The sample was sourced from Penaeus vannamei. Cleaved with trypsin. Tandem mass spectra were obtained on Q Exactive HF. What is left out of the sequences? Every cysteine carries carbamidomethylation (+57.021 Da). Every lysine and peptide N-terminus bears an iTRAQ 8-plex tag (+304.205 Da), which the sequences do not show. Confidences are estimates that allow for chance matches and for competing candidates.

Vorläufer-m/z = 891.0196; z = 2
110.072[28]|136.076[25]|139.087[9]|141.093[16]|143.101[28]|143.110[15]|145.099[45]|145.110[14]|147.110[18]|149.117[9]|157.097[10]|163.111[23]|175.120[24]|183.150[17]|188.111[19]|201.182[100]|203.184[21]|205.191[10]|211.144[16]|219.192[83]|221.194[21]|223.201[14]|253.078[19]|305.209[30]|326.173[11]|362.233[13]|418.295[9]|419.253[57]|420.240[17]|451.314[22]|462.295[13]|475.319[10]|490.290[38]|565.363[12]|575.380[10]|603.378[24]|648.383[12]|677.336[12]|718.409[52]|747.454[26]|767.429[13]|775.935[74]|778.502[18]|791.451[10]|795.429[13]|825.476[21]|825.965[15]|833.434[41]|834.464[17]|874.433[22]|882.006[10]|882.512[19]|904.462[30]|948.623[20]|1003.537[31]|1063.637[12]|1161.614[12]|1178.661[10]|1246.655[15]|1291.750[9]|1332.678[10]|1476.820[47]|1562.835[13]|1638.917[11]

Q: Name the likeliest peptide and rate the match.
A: NALDDAVKDVL (near certain)

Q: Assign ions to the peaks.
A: b1 = 419.25, a2 = 462.30, b2 = 490.29, a3 = 575.38, b3 = 603.38, b4 = 718.41, b9-NH3 2+ = 767.43, b9 2+ = 775.94, y4 = 778.50, b10 2+ = 825.48, b5 = 833.43, p-H2O 2+ = 882.01, p-NH3 2+ = 882.51, b6 = 904.46, b7 = 1003.54, y7 = 1063.64, y8-NH3 = 1161.61, y8 = 1178.66, y9 = 1291.75

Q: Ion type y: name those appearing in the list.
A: y4, y7, y8 and y9.

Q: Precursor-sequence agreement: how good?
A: Calculated m/z: 891.0169; error: +3.1 ppm.

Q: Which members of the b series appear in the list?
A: b1, b2, b3, b4, b5, b6, b7, b9 and b10.